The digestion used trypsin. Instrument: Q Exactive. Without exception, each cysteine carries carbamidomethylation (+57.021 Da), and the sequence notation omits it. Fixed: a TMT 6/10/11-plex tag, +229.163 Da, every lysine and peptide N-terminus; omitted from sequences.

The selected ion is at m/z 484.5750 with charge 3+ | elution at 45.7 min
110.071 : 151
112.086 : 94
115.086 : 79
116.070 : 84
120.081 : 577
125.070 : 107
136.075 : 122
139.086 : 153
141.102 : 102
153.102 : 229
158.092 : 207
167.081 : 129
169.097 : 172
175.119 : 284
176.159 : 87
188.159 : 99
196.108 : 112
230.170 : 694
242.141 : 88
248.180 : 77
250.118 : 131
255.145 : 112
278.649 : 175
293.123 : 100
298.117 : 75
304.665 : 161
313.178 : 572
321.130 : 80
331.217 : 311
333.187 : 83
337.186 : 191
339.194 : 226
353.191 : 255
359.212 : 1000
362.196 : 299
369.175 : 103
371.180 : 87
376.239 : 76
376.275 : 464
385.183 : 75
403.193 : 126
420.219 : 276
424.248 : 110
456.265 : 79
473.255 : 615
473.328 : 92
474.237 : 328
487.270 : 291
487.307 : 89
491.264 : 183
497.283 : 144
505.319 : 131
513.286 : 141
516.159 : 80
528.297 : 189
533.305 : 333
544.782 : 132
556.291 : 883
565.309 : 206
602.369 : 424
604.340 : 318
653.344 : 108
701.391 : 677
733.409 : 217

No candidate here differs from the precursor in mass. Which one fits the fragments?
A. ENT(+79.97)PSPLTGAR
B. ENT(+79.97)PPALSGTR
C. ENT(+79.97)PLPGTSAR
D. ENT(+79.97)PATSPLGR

Choice B (ENT(+79.97)PPALSGTR). The number of matched b and y ions is 4 for A, 8 for B, 6 for C and 4 for D.

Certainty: almost certain
Fragment ions:
ion	m/z
y1	175.119
y3	333.187
y4	420.219
y5	533.305
y6	604.340
y7	701.391
b1	359.212
b2	473.255
y1-NH3	158.092
y4-NH3	403.193
b3-H3PO4	556.291
b4-H3PO4	653.344
a1	331.217
R-NH3 immonium	112.086
intact tag	230.170